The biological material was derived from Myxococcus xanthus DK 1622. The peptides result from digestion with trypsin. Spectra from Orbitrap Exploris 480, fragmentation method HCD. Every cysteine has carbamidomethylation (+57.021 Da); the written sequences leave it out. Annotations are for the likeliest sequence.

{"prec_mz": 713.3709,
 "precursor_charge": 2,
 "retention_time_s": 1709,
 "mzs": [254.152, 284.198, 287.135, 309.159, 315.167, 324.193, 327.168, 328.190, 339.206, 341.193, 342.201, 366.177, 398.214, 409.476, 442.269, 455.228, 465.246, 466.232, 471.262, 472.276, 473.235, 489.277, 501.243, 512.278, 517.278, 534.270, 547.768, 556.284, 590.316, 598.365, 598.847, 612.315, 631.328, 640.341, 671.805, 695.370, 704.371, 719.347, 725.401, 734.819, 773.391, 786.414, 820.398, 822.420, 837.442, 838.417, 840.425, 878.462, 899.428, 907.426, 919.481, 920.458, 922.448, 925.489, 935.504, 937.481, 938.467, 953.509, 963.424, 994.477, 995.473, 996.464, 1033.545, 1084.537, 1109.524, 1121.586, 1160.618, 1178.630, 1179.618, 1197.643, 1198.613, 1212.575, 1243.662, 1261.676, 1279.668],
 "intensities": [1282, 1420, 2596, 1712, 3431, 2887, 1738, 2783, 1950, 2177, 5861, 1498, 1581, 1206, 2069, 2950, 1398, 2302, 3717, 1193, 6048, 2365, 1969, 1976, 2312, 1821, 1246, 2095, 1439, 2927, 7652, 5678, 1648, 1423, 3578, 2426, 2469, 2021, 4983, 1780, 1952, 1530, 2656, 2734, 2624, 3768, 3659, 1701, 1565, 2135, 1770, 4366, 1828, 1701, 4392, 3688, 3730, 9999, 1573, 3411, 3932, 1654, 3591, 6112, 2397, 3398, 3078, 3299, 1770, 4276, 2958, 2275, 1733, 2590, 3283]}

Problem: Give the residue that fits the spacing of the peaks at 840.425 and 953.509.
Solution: The two peaks differ by 113.084; this matches leucine or isoleucine (L/I), residue mass 113.084.

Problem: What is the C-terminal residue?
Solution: Glycine, symbol G.

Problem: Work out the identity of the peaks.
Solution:
y4-H2O	287.135
b3-H2O	324.193
internal PAGT	327.168
internal LPAG	339.206
b3	342.201
internal DHL	366.177
y6-H2O	455.228
internal VDHL	465.246
b4-H2O	471.262
y6	473.235
b4	489.277
y12-H2O 2+	590.316
b12-H2O 2+	631.328
b12 2+	640.341
p-H2O 2+	704.371
y9-H2O	820.398
b7-H2O	822.420
y9	838.417
b7	840.425
y10-H2O	919.481
b8-H2O	935.504
y10	937.481
b8	953.509
y11	1084.537
b10	1121.586
b11-H2O	1160.618
b11	1178.630
y12-H2O	1179.618
y12	1197.643
b12-H2O	1261.676
b12	1279.668

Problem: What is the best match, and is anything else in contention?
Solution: EVLFVDHLPAGTAG
Estimated probability: 0.98
Other possibilities: none

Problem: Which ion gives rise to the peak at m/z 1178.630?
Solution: What appears at m/z 1178.630 is b11, namely the first 11 residues (EVLFVDHLPAG), charge 1+.

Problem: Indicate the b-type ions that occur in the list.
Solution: b3, b4, b7, b8, b10, b11 and b12.

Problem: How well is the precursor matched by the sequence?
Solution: Calc. m/z 713.3723, error -1.9 ppm.